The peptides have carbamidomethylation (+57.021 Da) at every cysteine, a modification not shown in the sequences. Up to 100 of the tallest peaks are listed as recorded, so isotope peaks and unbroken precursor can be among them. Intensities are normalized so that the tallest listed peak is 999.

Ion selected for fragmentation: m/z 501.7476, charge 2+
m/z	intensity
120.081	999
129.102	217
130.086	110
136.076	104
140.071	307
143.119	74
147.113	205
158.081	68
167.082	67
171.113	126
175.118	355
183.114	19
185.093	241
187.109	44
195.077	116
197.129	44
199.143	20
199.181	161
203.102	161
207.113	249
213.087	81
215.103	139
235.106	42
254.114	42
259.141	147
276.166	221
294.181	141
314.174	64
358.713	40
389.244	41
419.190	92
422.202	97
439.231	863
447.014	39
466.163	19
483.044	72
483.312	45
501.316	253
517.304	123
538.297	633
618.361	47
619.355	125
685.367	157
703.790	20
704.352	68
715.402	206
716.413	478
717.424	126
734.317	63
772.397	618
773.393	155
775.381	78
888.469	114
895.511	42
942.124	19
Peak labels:
y1 175.12
y2 276.17
y3 439.23
y4 538.30
y5 685.37
y6 772.40
y2-NH3 259.14
y3-NH3 422.20
b2-H2O 213.09
a2 203.10
int(SF-CO) 207.11
int(SF) 235.11
imm(F) 120.08
imm(Y) 136.08
Best match: ETSFVYTR (almost certain)
Modifications: none; Molecular formula: C45H67N11O15; Monoisotopic mass: 1001.4818 Da; Precursor mass error: -1.2 ppm; Cleavages seen: 6 of 7; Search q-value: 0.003; Source protein: Betaine aldehyde dehydrogenase (betB, Q7AH91); Species: Escherichia coli

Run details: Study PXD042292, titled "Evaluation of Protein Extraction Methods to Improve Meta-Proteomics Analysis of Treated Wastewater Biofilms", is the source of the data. The digest was prepared with trypsin. These spectra were measured on Q Exactive HF.